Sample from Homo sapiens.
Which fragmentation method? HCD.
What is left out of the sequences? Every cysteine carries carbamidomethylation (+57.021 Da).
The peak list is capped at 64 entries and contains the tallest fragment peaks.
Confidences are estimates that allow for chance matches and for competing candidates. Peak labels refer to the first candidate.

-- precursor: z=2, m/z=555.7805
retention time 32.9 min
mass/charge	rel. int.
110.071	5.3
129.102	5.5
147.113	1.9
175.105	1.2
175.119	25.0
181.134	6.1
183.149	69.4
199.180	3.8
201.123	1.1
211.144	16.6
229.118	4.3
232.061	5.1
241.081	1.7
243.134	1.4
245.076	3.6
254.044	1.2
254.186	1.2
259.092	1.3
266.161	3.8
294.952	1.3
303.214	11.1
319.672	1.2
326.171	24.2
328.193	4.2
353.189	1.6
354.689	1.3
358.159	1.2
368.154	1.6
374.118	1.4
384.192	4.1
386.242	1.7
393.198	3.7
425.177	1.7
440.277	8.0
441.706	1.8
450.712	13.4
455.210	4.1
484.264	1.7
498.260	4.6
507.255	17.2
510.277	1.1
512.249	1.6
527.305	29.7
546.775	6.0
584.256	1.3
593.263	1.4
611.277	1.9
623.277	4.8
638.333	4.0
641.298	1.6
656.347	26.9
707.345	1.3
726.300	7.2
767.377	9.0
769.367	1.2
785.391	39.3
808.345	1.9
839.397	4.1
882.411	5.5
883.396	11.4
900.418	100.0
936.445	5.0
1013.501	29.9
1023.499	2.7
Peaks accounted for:
  110.071 imm(H)
  175.119 y1
  183.149 a2
  201.123 internal LD-CO
  211.144 b2
  229.118 internal LD
  241.081 internal EE-H2O
  245.076 internal DE
  259.092 internal EE
  266.161 internal HK
  303.214 y2
  319.672 y5-H2O^2
  326.171 b3
  358.159 internal LDE
  374.118 internal DEE
  384.192 y6-H2O^2
  393.198 y6^2
  440.277 y3
  441.706 y7-H2O^2
  450.712 y7^2
  455.210 b4
  507.255 y8^2
  510.277 y4-NH3
  527.305 y4
  546.775 parent-H2O^2
  584.256 b5
  638.333 y5-H2O
  656.347 y5
  767.377 y6-H2O
  785.391 y6
  808.345 b7
  882.411 y7-H2O
  883.396 y7-NH3
  900.418 y7
  936.445 b8
  1013.501 y8
Sequence: PLDEESHKR (confident)
Modifications: none; Formula: C46H75N15O17; Error: -0.1 ppm; Matched intensity: 87%; Cleavages seen: 8 of 8; Protein: Pleiotropic regulator 1 (PLRG1, O43660); Protein positions: 34-42